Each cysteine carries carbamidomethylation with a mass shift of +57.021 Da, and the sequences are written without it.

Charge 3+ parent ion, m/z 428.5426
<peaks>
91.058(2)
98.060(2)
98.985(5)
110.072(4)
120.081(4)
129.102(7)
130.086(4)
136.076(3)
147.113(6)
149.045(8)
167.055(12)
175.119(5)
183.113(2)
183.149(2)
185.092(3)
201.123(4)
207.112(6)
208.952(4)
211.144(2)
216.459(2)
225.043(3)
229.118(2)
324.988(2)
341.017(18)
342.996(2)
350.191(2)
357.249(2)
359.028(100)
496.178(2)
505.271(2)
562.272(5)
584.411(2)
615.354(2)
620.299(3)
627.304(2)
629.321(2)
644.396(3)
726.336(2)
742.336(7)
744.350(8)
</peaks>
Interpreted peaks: y1 at 175.119 | y4 at 562.272 | b5 at 496.178 | imm(H) at 110.072 | imm(Y) at 136.076
What it could be: {"GHDGELISHYR": "90%"}
Calculated monoisotopic mass: 1282.6054 Da
Precursor error: +0.4 ppm
Matched intensity: 7%
Bonds covered: 3 of 10
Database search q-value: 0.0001
Protein: Ubiquitin carboxyl-terminal hydrolase 25 (Usp25, P57080)
Species: Mus musculus
Observed mass: 1282.606 Da
Residues whose order the peaks leave open: G1-E5, S8-Y10

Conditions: The sample was sourced from Mus musculus. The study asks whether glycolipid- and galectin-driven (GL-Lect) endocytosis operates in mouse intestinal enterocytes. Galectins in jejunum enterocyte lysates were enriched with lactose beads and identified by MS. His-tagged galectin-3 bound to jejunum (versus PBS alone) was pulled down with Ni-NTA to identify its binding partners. Conditions of this sample: strain: C57BL/6; material: jejunum enterocytes. Digested with trypsin. These are HCD spectra.